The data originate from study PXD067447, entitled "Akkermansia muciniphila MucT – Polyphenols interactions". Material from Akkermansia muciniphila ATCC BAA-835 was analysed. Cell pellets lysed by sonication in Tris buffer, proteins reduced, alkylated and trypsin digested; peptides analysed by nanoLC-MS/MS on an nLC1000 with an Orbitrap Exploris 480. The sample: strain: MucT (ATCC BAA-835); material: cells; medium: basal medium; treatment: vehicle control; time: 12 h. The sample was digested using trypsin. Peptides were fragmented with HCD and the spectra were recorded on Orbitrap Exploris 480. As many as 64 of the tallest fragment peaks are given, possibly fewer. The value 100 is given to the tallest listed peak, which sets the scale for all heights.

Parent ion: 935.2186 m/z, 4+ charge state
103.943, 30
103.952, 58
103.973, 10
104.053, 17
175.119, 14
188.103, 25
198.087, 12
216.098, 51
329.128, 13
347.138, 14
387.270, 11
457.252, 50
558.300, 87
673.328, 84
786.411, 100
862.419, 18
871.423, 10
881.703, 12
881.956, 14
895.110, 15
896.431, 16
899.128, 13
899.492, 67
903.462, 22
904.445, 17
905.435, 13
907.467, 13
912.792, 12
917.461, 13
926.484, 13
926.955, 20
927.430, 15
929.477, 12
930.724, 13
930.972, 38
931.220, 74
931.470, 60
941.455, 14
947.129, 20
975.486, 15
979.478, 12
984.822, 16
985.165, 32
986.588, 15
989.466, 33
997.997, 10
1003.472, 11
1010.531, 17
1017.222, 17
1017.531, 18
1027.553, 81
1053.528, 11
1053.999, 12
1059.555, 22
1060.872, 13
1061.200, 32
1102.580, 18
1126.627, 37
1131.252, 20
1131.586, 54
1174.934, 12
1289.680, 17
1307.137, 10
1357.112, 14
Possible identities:
  NTMSQGAGKQPSDRYVAWKAGSQYVQLLDTPANR	strong
Chemical formula: C161H253N49O52S
Calculated mass: 3736.8380 Da
Mass error: +2.0 ppm
Matched intensity: 72%
Bonds covered: 16 of 33
Protein: Tetratricopeptide TPR_2 repeat protein (Amuc_0544, B2UP12)
Location: 996-1029
Neutral mass: 3736.845 Da
What each peak is: 104.053 [imm(M)]; 175.119 [y1]; 188.103 [a2]; 198.087 [b2-H2O]; 216.098 [b2]; 329.128 [b3-H2O]; 347.138 [b3]; 457.252 [y4]; 558.300 [y5]; 673.328 [y6]; 786.411 [y7]; 871.423 [b24+++]; 896.431 [b17++]; 899.492 [y8]; 904.445 [b25+++]; 930.724 [parent-H2O++++]; 930.972 [parent-NH3++++]; 931.220 [parent-NH3++++ isotope]; 931.470 [parent-NH3++++ 2nd isotope]; 947.129 [b26+++]; 984.822 [b27+++]; 985.165 [b27+++ isotope]; 989.466 [b18++]; 1003.472 [b10]; 1010.531 [y9-NH3]; 1027.553 [y9]; 1053.528 [b19++]; 1059.555 [y29+++]; 1060.872 [b29+++]; 1061.200 [b29+++ isotope]; 1126.627 [y10]; 1131.252 [y31+++]; 1131.586 [y20-H2O++]; 1174.934 [y32+++]; 1289.680 [y11]